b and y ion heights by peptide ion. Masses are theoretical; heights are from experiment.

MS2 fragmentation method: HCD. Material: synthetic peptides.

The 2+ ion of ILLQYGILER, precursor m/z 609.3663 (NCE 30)
<peaks>
	175.119  9 <y1>
	227.175  72 <b2>
	304.162  4 <y2>
	340.259  9 <b3>
	417.246  10 <y3>
	439.740  3 <y7(2+)>
	468.318  4 <b4>
	496.282  5 <y8(2+)>
	530.330  4 <y4>
	587.351  50 <y5>
	631.381  2 <b5>
	688.403  1 <b6>
	750.414  94 <y6>
	878.473  77 <y7>
	991.557  100 <y8>
	1104.641  15 <y9>
</peaks>

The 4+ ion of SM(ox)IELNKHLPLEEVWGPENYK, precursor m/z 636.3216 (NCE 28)
<peaks>
	147.113  6 <y1>
	235.075  24 <b2>
	310.176  3 <y2>
	325.661  24 <y5(2+)>
	348.159  10 <b3>
	354.172  16 <y6(2+)>
	447.211  27 <y7(2+)>
	474.587  4 <b12(3+)>
	477.201  10 <b4>
	485.245  2 <b8(2+)>
	517.601  8 <b13(3+)>
	541.787  5 <b9(2+)>
	553.262  9 <y4>
	590.285  6 <b5>
	631.657  2 <b16(3+)>
	646.855  6 <b11(2+)>
	650.314  61 <y5>
	704.328  3 <b6>
	707.336  100 <y6>
	711.376  21 <b12(2+)>
	775.898  95 <b13(2+)>
	799.391  3 <b20(3+)>
	825.432  57 <b14(2+)>
	832.423  6 <b7>
	855.928  2 <y14(2+)>
	893.415  56 <y7>
	918.472  2 <b15(2+)>
	946.982  3 <b16(2+)>
	969.482  2 <b8>
	992.484  3 <y8>
	1082.566  15 <b9>
	1250.569  2 <y10>
	1292.703  2 <b11>
</peaks>

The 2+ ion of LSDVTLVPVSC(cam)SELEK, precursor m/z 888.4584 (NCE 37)
<peaks>
	147.113  6 <y1>
	201.123  16 <b2>
	276.155  6 <y2>
	316.150  55 <b3>
	389.239  11 <y3>
	415.219  11 <b4>
	516.266  20 <b5>
	518.282  10 <y4>
	605.314  15 <y5>
	629.350  7 <b6>
	765.345  12 <y6>
	852.377  33 <y7>
	951.445  5 <y8>
	1048.498  100 <y9>
	1147.566  16 <y10>
	1260.650  4 <y11>
	1361.698  4 <y12>
</peaks>

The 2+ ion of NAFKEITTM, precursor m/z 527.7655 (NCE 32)
<peaks>
	150.058  100 <y1>
	186.087  39 <b2>
	251.106  90 <y2>
	333.156  28 <b3>
	352.154  6 <y3>
	352.192  1 <b6(2+)>
	402.716  1 <b7(2+)>
	435.225  2 <y7(2+)>
	453.240  3 <b8(2+)>
	461.251  6 <b4>
	465.238  2 <y4>
	590.293  26 <b5>
	594.280  1 <y5>
	703.377  24 <b6>
	722.375  15 <y6>
	804.425  13 <b7>
	869.444  27 <y7>
	905.473  5 <b8>
	940.481  3 <y8>
</peaks>

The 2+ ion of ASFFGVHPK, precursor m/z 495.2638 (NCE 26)
<peaks>
	147.113  5 <y1>
	159.076  18 <b2>
	244.166  31 <y2>
	306.145  9 <b3>
	342.695  9 <y6(2+)>
	381.224  13 <y3>
	416.229  48 <y7(2+)>
	459.745  23 <y8(2+)>
	480.293  6 <y4>
	537.314  86 <y5>
	684.383  100 <y6>
	746.362  13 <b7>
	831.451  48 <y7>
	918.483  9 <y8>
</peaks>

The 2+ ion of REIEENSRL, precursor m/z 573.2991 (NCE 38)
<peaks>
	132.102  15 <y1>
	286.151  30 <b2>
	288.203  7 <y2>
	375.235  10 <y3>
	399.235  36 <b3>
	429.701  7 <b7(2+)>
	489.278  39 <y4>
	507.752  63 <b8(2+)>
	528.278  86 <b4>
	618.321  43 <y5>
	657.320  100 <b5>
	747.363  87 <y6>
	771.363  66 <b6>
	858.395  58 <b7>
	860.447  64 <y7>
	989.490  60 <y8>
</peaks>

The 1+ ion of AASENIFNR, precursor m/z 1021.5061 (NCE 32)
<peaks>
	175.119  84 <y1>
	230.114  13 <b3>
	289.162  11 <y2>
	359.156  16 <b4>
	436.230  22 <y3>
	473.199  63 <b5>
	549.314  11 <y4>
	586.283  51 <b6>
	663.357  100 <y5>
	733.352  10 <b7>
</peaks>

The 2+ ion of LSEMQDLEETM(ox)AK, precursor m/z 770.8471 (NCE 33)
<peaks>
	147.113  13 <y1>
	201.123  48 <b2>
	218.150  21 <y2>
	330.166  78 <b3>
	365.185  31 <y3>
	461.206  14 <b4>
	466.233  65 <y4>
	540.747  5 <y9(2+)>
	589.265  10 <b5>
	595.276  59 <y5>
	606.268  7 <y10(2+)>
	704.292  8 <b6>
	724.318  79 <y6>
	837.402  58 <y7>
	952.429  100 <y8>
	1080.488  48 <y9>
	1176.509  4 <b10>
	1211.528  33 <y10>
	1323.544  3 <b11>
	1340.571  9 <y11>
	1427.603  8 <y12>
</peaks>

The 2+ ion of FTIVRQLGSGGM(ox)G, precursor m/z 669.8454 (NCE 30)
<peaks>
	223.075  85 <y2>
	249.123  56 <b2>
	280.096  35 <y3>
	337.118  31 <y4>
	362.207  11 <b3>
	424.150  28 <y5>
	461.276  7 <b4>
	481.171  56 <y6>
	558.812  14 <b11(2+)>
	617.377  30 <b5>
	632.329  7 <b12(2+)>
	745.436  26 <b6>
	858.520  100 <b7>
	878.415  55 <y9>
	915.541  59 <b8>
	977.483  53 <y10>
	1002.573  44 <b9>
	1059.595  39 <b10>
	1090.567  38 <y11>
	1116.616  73 <b11>
	1191.615  9 <y12>
</peaks>

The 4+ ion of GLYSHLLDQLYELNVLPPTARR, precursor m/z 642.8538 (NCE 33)
<peaks>
	171.113  11 <b2>
	175.119  11 <y1>
	349.209  30 <y6(2+)>
	405.751  19 <y7(2+)>
	455.285  18 <y8(2+)>
	512.307  43 <y9(2+)>
	514.264  5 <b9(2+)>
	568.849  51 <y10(2+)>
	600.358  5 <y5>
	633.370  64 <y11(2+)>
	652.338  5 <b11(2+)>
	671.351  11 <b6>
	697.410  28 <y6>
	714.902  100 <y12(2+)>
	716.736  10 <y18(3+)>
	771.444  32 <y13(2+)>
	784.435  13 <b7>
	800.101  5 <y20(3+)>
	892.986  8 <y15(2+)>
	899.462  15 <b8>
	949.528  11 <y16(2+)>
	1027.521  33 <b9>
	1140.605  15 <b10>
</peaks>

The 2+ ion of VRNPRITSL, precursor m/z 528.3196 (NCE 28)
<peaks>
	219.134  47 <y2>
	256.177  34 <b2>
	312.190  35 <b5(2+)>
	320.182  15 <y3>
	368.732  9 <b6(2+)>
	370.220  56 <b3>
	419.256  18 <b7(2+)>
	462.772  37 <b8(2+)>
	478.785  15 <y8(2+)>
	623.374  7 <b5>
	686.420  95 <y6>
	800.462  100 <y7>
</peaks>

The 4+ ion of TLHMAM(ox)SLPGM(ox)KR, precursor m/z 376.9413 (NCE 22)
<peaks>
	175.119  9 <y1>
	215.139  22 <b2>
	242.123  2 <b4(2+)>
	277.641  2 <b5(2+)>
	302.665  100 <y5(2+)>
	317.830  2 <y8(3+)>
	351.159  3 <b6(2+)>
	352.198  22 <b3>
	359.207  10 <y6(2+)>
	394.675  3 <b7(2+)>
	402.723  31 <y7(2+)>
	430.875  35 <y11(3+)>
	450.249  3 <y3>
	468.570  48 <y12(3+)>
	476.241  20 <y8(2+)>
	483.238  2 <b4>
	507.271  9 <y4>
	511.760  9 <y9(2+)>
	554.276  15 <b5>
	577.280  13 <y10(2+)>
	604.324  67 <y5>
	788.343  6 <b7>
</peaks>

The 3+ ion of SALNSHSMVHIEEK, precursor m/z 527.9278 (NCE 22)
<peaks>
	147.113  3 <y1>
	159.076  18 <b2>
	272.160  4 <b3>
	276.155  4 <y2>
	532.751  4 <b10(2+)>
	555.274  13 <y9(2+)>
	598.790  15 <y10(2+)>
	653.814  17 <b12(2+)>
	655.812  52 <y11(2+)>
	712.354  100 <y12(2+)>
	718.335  13 <b13(2+)>
	927.435  5 <b9>
</peaks>